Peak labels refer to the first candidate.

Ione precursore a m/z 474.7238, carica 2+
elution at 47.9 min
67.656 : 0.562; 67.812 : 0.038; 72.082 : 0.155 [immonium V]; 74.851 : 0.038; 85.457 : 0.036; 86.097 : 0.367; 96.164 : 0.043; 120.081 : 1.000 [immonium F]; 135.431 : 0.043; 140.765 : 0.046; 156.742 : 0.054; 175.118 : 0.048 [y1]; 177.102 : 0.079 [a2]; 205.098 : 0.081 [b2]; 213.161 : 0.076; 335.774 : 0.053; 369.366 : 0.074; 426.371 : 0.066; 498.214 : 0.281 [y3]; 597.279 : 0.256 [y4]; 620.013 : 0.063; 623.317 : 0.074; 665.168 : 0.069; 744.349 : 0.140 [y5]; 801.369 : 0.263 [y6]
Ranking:
  FGFVC[Carbamidomethyl]YR - 99%
Modified residues: carbamidomethylation on C5
Error: +0.7 ppm
Bond coverage: 5 of 6
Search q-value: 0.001
Observed mass: 947.433 Da

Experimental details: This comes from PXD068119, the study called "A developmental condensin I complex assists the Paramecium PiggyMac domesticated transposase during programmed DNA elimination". The sample under study is from Paramecium tetraurelia. Peptides were generated by digestion with trypsin. MS/MS acquired on timsTOF Pro 2.